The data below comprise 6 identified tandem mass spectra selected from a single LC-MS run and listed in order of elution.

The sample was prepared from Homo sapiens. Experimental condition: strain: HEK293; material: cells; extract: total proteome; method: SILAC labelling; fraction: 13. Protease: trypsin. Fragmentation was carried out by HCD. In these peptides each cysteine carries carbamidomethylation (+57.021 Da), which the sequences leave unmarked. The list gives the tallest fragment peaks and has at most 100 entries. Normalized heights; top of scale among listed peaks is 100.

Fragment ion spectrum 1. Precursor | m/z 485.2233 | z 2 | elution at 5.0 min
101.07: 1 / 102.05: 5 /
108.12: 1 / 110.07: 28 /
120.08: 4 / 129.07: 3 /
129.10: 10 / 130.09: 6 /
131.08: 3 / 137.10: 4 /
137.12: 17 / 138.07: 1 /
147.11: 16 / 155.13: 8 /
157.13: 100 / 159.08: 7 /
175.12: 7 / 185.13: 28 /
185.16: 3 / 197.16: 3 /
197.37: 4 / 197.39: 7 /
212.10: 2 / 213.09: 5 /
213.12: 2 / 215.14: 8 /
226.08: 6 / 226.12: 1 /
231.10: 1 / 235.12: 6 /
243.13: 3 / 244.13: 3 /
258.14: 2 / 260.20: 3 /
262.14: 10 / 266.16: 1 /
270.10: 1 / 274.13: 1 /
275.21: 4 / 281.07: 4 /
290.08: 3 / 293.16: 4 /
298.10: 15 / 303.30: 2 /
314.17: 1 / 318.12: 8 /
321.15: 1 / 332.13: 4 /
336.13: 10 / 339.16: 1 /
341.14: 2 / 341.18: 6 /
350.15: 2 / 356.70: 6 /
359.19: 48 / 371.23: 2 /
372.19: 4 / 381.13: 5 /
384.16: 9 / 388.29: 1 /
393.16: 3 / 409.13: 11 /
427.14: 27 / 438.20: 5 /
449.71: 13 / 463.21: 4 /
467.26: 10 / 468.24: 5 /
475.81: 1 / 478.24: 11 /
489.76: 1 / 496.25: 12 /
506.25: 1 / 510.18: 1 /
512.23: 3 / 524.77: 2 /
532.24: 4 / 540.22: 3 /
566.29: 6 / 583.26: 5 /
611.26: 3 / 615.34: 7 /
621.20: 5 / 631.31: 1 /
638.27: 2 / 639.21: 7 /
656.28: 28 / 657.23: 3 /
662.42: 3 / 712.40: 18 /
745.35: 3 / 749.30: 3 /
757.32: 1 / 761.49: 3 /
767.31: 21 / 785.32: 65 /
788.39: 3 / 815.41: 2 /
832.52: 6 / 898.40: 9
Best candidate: ALECHPDK (confidence 99%)
Matched intensity: 67%
Protein's organism: Homo sapiens
Order not shown by the fragments: none
Peak identities: 102.05 [imm(E)], 110.07 [imm(H)], 129.10 [y1-18], 130.09 [y1-17], 147.11 [y1], 157.13 [a2], 185.13 [b2], 213.09 [internal PD], 215.14 [internal LE-28], 235.12 [internal HP], 243.13 [internal LE], 244.13 [y2-18], 262.14 [y2], 270.10 [internal CH-28], 290.08 [internal EC], 298.10 [internal CH], 314.17 [b3], 341.18 [y3-18], 350.15 [internal HPD], 359.19 [y3], 384.16 [y6-18^2+], 393.16 [y6^2+], 409.13 [internal ECH-18], 427.14 [internal ECH], 449.71 [y7^2+], 478.24 [y4-18], 496.25 [y4], 510.18 [internal CHPD], 540.22 [internal LECH], 583.26 [a5], 611.26 [b5], 638.27 [y5-18], 656.28 [y5], 767.31 [y6-18], 785.32 [y6], 898.40 [y7]

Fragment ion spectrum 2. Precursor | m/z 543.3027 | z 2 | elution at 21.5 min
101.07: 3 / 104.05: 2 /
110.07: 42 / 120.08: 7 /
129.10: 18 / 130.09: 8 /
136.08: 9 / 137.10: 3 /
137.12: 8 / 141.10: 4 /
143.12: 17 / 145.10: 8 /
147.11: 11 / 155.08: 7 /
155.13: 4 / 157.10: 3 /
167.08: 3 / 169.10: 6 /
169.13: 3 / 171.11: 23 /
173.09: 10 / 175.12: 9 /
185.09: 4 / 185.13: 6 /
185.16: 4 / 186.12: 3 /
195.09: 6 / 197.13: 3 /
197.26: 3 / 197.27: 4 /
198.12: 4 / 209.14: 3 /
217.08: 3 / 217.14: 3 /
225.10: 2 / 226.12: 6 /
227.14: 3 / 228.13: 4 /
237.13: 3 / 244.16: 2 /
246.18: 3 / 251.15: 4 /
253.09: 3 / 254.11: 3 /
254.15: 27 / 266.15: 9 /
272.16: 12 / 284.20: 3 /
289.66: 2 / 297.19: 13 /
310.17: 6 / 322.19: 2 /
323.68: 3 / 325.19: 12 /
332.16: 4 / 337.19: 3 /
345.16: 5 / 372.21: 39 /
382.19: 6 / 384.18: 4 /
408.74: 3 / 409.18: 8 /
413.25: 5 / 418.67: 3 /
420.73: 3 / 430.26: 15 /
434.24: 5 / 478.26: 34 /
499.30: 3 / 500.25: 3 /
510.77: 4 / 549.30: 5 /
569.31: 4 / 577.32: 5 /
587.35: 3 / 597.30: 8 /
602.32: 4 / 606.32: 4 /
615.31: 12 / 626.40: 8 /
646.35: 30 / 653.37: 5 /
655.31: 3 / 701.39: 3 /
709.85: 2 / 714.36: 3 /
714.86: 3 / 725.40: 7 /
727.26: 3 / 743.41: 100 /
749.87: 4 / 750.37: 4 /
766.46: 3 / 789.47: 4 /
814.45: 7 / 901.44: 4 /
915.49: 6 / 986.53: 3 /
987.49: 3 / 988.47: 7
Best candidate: VATAPPAPAYK (confidence 99%)
Matched intensity: 56%
Protein's organism: Homo sapiens
Order not shown by the fragments: P8-A9
Peak identities: 129.10 [y1-18], 130.09 [y1-17], 136.08 [imm(Y)], 141.10 [internal AP-28], 143.12 [a2], 145.10 [internal AT-28], 147.11 [y1], 155.08 [internal AT-18], 169.10 [internal AP], 171.11 [b2], 173.09 [internal AT], 244.16 [a3], 254.15 [b3-18], 266.15 [internal APP], 272.16 [b3], 310.17 [y2], 323.68 [y6^2+], 325.19 [b4-18], 332.16 [internal PAY], 337.19 [internal APPA], 372.21 [y7^2+], 434.24 [internal PPAPA], 478.26 [y4], 500.25 [internal PAPAY], 549.30 [y5], 597.30 [internal PPAPAY], 646.35 [y6], 743.41 [y7], 814.45 [y8], 915.49 [y9], 986.53 [y10]

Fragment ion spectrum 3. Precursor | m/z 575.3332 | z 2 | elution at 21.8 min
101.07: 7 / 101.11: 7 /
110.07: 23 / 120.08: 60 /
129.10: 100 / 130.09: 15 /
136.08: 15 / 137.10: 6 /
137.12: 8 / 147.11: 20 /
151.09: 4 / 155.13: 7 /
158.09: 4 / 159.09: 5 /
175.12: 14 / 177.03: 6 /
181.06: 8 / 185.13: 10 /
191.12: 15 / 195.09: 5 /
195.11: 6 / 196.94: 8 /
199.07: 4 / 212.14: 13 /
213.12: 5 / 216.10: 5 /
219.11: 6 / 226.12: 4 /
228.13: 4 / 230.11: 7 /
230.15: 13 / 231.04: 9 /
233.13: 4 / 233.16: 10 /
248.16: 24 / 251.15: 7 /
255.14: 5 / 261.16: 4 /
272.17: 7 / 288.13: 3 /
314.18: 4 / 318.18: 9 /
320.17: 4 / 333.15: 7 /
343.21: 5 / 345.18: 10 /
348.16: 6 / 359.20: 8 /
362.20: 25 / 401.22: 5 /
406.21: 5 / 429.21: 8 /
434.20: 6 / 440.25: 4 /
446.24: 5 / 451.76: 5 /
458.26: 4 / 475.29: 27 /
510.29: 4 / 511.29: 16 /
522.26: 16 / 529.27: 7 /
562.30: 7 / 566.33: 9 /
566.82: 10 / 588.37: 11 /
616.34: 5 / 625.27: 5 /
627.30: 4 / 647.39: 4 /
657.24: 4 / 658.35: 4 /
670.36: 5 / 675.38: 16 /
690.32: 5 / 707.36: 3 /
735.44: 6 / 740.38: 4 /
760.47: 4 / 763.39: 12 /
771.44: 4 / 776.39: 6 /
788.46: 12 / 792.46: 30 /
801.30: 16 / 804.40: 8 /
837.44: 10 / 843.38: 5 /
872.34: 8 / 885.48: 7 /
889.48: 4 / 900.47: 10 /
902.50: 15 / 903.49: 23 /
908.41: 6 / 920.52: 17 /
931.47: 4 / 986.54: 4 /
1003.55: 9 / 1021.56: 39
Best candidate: KTQGFILNTK (confidence 99%)
Matched intensity: 61%
Protein's organism: Homo sapiens
Order not shown by the fragments: none
Peak identities: 101.07 [imm(Q)], 101.11 [a1], 120.08 [imm(F)], 129.10 [y1-18], 130.09 [y1-17], 147.11 [y1], 212.14 [b2-18], 213.12 [b2-17], 216.10 [internal NT], 228.13 [internal LN], 230.11 [internal TQ], 230.15 [b2], 233.16 [internal FI-28], 248.16 [y2], 261.16 [internal FI], 318.18 [internal GFI], 333.15 [internal QGF], 345.18 [y3-17], 362.20 [y3], 434.20 [internal TQGF], 446.24 [internal QGFI], 451.76 [b8^2+], 458.26 [y4-17], 475.29 [y4], 562.30 [b5], 566.33 [prec-18^2+], 566.82 [prec-17^2+], 588.37 [y5], 647.39 [a6], 658.35 [b6-17], 675.38 [b6], 735.44 [y6], 760.47 [a7], 771.44 [b7-17], 788.46 [b7], 792.46 [y7], 885.48 [b8-17], 902.50 [b8], 903.49 [y8-17], 920.52 [y8], 986.54 [b9-17], 1003.55 [b9], 1021.56 [y9]

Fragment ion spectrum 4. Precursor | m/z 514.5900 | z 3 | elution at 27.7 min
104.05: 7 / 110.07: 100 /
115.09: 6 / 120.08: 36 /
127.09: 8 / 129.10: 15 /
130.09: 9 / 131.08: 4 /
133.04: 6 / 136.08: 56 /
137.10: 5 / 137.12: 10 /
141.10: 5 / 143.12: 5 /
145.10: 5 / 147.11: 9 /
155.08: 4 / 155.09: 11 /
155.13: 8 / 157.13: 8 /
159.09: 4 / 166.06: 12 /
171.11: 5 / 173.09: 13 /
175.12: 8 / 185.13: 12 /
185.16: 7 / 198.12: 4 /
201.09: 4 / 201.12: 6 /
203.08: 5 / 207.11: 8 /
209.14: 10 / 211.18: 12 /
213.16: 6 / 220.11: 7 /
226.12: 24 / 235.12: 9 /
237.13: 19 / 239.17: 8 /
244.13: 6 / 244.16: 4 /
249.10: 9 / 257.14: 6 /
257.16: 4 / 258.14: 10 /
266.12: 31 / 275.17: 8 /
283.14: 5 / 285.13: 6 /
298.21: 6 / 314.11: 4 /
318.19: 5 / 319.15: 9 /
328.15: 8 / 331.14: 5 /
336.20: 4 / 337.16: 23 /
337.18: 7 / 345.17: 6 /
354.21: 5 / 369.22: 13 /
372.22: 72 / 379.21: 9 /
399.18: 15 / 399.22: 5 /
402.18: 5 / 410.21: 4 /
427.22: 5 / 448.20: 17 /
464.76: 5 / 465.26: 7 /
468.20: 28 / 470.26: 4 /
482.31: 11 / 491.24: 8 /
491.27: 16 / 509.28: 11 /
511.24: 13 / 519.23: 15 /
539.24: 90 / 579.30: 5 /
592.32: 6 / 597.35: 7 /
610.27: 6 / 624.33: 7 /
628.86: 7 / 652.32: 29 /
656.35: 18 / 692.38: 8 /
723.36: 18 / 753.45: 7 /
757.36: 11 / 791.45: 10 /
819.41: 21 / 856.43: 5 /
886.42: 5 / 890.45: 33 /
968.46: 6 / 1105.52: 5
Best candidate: HQAMAIAYFHPQK (confidence 99%)
Matched intensity: 66%
Protein's organism: Homo sapiens
Order not shown by the fragments: H1-Q2
Peak identities: 104.05 [imm(M)], 110.07 [imm(H)], 120.08 [imm(F)], 129.10 [y1-18], 130.09 [y1-17], 136.08 [imm(Y)], 147.11 [y1], 157.13 [internal AI-28], 185.13 [internal AI], 198.12 [internal PQ-28], 203.08 [internal AM], 226.12 [internal PQ], 235.12 [internal HP], 249.10 [b2-17], 257.14 [internal FH-28], 257.16 [y2-18], 258.14 [y2-17], 266.12 [b2], 275.17 [y2], 285.13 [internal FH], 319.15 [b3-18], 331.14 [internal QAM], 337.16 [b3], 354.21 [y3-18], 372.22 [y3], 402.18 [internal QAMA], 410.21 [y6^2+], 448.20 [internal YFH], 468.20 [b4], 491.27 [y4-18], 509.28 [y4], 511.24 [a5], 519.23 [internal AYFH], 539.24 [b5], 624.33 [a6], 652.32 [b6], 656.35 [y5], 723.36 [b7], 819.41 [y6], 886.42 [b8], 890.45 [y7]

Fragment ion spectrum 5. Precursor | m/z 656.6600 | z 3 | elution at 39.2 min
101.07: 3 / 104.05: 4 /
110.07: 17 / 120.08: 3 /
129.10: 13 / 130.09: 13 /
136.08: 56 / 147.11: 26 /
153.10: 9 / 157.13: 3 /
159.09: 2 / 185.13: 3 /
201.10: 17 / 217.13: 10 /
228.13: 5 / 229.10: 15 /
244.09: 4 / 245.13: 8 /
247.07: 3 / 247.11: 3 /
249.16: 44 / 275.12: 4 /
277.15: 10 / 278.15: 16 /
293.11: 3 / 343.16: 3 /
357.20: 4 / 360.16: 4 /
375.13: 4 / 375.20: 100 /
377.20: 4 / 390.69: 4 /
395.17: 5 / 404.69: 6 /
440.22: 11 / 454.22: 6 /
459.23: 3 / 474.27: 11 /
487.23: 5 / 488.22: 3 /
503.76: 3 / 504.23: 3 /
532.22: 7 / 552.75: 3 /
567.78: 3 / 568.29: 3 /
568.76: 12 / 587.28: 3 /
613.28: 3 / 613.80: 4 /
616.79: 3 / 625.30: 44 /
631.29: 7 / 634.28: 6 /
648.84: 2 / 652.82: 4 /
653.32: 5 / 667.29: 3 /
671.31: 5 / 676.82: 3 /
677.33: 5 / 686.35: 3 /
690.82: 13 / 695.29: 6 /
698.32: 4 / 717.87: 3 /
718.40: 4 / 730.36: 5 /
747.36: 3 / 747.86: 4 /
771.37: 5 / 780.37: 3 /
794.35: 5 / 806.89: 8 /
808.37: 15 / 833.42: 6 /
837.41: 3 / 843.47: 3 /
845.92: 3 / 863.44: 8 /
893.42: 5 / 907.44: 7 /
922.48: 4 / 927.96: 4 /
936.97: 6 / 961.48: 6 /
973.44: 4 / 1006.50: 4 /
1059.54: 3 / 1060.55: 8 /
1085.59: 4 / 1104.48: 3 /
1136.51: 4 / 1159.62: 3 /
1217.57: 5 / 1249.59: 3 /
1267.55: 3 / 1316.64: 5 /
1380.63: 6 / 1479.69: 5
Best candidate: LYEQHHVVQDMLVPMK with an M+1 precursor (confidence 90%)
Matched intensity: 71%
Protein's organism: Homo sapiens
Order not shown by the fragments: L1-Y2, E3-H5
Peak identities: 101.07 [imm(Q)], 104.05 [imm(M)], 110.07 [imm(H)], 129.10 [y1-18], 130.09 [y1-17], 136.08 [imm(Y)], 147.11 [y1], 201.10 [internal PM-28], 228.13 [internal VQ], 229.10 [internal PM], 244.09 [internal QD], 247.07 [internal DM], 249.16 [a2], 275.12 [internal HH], 277.15 [b2], 278.15 [y2], 293.11 [internal YE], 343.16 [internal VQD], 357.20 [y3-18], 360.16 [internal DML], 375.13 [internal QDM], 375.20 [y3], 395.17 [internal EQH], 404.69 [b6^2+], 454.22 [b7^2+], 459.23 [internal DMLV], 474.27 [y4], 488.22 [internal QDML], 503.76 [b8^2+], 532.22 [internal EQHH], 567.78 [b9^2+], 568.29 [b9^2+ 13C], 616.79 [b10-17^2+], 625.30 [b10^2+], 648.84 [y11^2+], 671.31 [b5], 690.82 [b11^2+], 718.40 [y6], 747.36 [b12^2+], 747.86 [b12^2+ 13C], 780.37 [a6], 808.37 [b6], 833.42 [y7], 837.41 [y14-17^2+], 845.92 [y14^2+], 907.44 [b7], 961.48 [y8], 1006.50 [b8], 1060.55 [y9], 1159.62 [y10], 1249.59 [b10], 1380.63 [b11]

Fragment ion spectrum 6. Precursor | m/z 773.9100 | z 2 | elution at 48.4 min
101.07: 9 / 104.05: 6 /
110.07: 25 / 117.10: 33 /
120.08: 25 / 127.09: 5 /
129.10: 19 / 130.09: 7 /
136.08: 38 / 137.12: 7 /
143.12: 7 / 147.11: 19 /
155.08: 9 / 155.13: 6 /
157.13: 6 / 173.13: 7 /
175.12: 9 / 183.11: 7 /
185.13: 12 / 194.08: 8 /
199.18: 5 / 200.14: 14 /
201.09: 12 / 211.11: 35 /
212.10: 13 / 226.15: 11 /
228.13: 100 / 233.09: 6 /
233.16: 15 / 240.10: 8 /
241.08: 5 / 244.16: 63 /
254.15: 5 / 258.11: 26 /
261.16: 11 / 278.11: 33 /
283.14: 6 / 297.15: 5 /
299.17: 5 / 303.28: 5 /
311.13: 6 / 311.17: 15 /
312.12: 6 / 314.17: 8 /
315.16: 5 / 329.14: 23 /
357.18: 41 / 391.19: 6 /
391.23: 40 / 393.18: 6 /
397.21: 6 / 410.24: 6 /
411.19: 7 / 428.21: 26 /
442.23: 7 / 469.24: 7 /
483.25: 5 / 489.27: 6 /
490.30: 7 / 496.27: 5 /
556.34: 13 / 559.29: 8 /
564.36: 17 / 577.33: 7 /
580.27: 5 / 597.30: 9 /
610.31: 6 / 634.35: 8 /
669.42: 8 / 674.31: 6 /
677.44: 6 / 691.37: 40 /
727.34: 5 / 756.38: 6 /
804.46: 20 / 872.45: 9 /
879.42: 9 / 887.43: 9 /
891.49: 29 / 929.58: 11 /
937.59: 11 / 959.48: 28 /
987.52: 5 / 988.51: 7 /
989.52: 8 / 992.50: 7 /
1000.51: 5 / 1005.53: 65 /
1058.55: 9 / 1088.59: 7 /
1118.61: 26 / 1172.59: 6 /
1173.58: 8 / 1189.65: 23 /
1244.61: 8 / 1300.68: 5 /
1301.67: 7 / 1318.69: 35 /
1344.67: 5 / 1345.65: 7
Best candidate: VQEAINSLGGSVFPK with an M+1 precursor (confidence 90%)
Matched intensity: 60%
Protein's organism: Homo sapiens
Order not shown by the fragments: V1-Q2
Peak identities: 101.07 [imm(Q)], 120.08 [imm(F)], 129.10 [y1-18], 130.09 [y1-17], 147.11 [y1], 157.13 [internal AI-28], 185.13 [internal AI], 200.14 [a2], 201.09 [internal EA], 211.11 [b2-17], 226.15 [y2-18], 228.13 [b2], 240.10 [internal QE-18], 244.16 [y2], 258.11 [internal QE], 297.15 [internal INS-18], 299.17 [internal AIN], 311.13 [internal QEA-18], 314.17 [internal EAI], 315.16 [internal INS], 329.14 [internal QEA], 357.18 [b3], 391.19 [internal GSVF], 391.23 [y3], 411.19 [b4-17], 428.21 [b4], 442.23 [internal QEAI], 490.30 [y4], 577.33 [y5], 634.35 [y6], 691.37 [y7], 804.46 [y8], 891.49 [y9], 987.52 [y10-18], 988.51 [y10-17], 989.52 [y10-17 13C], 1005.53 [y10], 1118.61 [y11], 1189.65 [y12], 1300.68 [y13-18], 1301.67 [y13-17], 1318.69 [y13]